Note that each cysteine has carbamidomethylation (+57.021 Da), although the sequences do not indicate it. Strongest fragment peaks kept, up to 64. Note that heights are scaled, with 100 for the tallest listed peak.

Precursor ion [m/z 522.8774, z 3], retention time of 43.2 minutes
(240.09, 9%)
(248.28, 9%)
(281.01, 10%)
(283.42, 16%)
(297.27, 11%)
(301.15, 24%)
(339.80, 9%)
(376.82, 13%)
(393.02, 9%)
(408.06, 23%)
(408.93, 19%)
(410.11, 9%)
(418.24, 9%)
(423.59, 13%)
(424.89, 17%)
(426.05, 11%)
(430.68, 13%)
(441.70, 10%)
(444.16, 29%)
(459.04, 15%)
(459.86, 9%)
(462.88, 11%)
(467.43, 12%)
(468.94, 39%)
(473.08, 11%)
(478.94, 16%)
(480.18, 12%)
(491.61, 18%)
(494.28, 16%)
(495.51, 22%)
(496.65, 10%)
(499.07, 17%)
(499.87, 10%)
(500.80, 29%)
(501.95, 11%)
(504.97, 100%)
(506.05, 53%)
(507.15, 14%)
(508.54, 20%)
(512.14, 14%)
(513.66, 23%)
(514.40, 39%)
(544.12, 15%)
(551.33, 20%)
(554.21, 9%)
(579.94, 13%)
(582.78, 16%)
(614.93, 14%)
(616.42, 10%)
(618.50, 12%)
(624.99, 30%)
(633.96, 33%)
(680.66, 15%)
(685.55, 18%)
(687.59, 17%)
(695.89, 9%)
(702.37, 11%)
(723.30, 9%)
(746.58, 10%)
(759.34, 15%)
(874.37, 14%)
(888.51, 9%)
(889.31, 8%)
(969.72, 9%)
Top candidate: YHCHECEAAFSR 99%
Modified residues: only the fixed ones
Formula: C65H91N21O21S2
Calculated mass: 1565.6140 Da
Precursor mass error: -2.3 ppm
Backbone bonds with an ion: 5 of 11
Species: Homo sapiens
Order not fixed by the main ion series: C3-E7, F10-R12
Annotated peaks:
| m/z | ion |
|---|---|
| 468.94 | y11+++ |
| 633.96 | y10++ |
| 301.15 | b2+ |
| 551.33 | y5+ |
| 544.12 | b8++ |
| 579.94 | b9++ |
| 702.37 | y11++ |

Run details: The sample was obtained from Homo sapiens. Conditions of this sample: strain: CAL-51; material: cell lysate immunoprecipitate; health: breast carcinoma; treatment: control IgG; extract: SDS-PAGE gel band above 170 kDa. Protease: trypsin. Instrument used: LTQ Orbitrap Elite. Expect fragment mass errors of up to 0.5 m/z.